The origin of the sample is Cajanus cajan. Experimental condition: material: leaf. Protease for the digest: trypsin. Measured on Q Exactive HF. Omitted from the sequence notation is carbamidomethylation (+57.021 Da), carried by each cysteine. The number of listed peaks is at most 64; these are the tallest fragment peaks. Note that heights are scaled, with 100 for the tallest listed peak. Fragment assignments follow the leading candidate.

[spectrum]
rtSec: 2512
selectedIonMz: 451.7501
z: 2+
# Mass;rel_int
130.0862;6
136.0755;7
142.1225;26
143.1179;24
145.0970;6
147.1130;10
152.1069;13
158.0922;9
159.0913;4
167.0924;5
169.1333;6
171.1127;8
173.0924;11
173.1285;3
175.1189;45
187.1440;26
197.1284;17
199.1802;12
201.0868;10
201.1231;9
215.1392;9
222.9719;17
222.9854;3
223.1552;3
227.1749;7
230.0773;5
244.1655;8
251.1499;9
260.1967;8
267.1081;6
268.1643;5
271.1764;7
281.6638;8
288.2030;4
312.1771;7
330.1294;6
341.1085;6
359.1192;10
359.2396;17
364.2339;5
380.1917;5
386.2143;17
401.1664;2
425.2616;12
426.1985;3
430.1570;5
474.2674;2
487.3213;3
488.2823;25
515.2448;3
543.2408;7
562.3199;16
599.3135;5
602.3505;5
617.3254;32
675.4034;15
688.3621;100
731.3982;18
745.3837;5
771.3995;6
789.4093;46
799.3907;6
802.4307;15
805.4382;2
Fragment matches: 175.1189 y1, 288.2030 y2, 359.2396 y3, 488.2823 y4, 617.3254 y5, 688.3621 y6, 789.4093 y7, 215.1392 b2, 158.0922 y1-NH3, 271.1764 y2-NH3, 599.3135 y5-H2O, 771.3995 y7-H2O, 197.1284 b2-H2O, 268.1643 b3-H2O, 187.1440 a2, 145.0970 int TA-CO, 173.0924 int TA, 201.0868 int AE, 330.1294 int AEE, 401.1664 int AEEA
Candidate sequences:
1. LTAEEALR 0.99
PTMs: none; Calculated monoisotopic mass: 901.4869 Da; Mass error: -1.4 ppm; Share of listed intensity explained: 51%; Measured neutral mass: 901.486 Da